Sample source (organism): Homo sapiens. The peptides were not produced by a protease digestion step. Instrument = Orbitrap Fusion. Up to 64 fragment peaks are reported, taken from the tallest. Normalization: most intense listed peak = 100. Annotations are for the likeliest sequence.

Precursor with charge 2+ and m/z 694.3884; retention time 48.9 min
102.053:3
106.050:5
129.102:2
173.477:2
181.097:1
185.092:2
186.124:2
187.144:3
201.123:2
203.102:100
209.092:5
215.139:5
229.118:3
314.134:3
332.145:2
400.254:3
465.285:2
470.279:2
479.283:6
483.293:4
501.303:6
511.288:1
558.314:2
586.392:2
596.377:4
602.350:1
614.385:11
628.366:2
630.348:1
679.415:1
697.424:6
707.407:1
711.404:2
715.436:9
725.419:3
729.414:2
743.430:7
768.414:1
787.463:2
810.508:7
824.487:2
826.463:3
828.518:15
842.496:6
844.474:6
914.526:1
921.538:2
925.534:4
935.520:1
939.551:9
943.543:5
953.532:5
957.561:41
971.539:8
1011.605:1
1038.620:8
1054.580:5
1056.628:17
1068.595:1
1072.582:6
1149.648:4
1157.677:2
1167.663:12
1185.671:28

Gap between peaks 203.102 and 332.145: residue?
Delta = 129.043; match: glutamate (E) (residue mass 129.043).

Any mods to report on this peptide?
Modifications to report: none.

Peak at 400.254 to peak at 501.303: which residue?
Measured gap 101.049 versus residue mass 101.048: a match to threonine (T).

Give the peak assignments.
m/z 102.053: imm. E
m/z 106.050: y1
m/z 185.092: y2-H2O
m/z 186.124: int GK
m/z 187.144: a2
m/z 201.123: int EV-CO
m/z 203.102: y2
m/z 215.139: b2
m/z 229.118: int EV
m/z 314.134: y3-H2O
m/z 332.145: y3
m/z 400.254: b4
m/z 470.279: b9-H2O^2+
m/z 479.283: b9^2+
m/z 483.293: b5-H2O
m/z 501.303: b5
m/z 586.392: a6
m/z 596.377: b6-H2O
m/z 614.385: b6
m/z 697.424: b7-H2O
m/z 715.436: b7
m/z 810.508: b8-H2O
m/z 828.518: b8
m/z 939.551: b9-H2O
m/z 957.561: b9
m/z 1038.620: b10-H2O
m/z 1056.628: b10
m/z 1157.677: a11
m/z 1167.663: b11-H2O
m/z 1185.671: b11

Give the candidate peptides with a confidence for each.
LTGKTITLEVEPS
Confidence: 0.99

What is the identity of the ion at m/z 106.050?
m/z 106.050: y1, the last residue (S), charge 1+.

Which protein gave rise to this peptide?
Ubiquitin-ribosomal protein eL40 fusion protein (UBA52, P62987), residues 8 to 20; it is shared, with other genes numbering 3.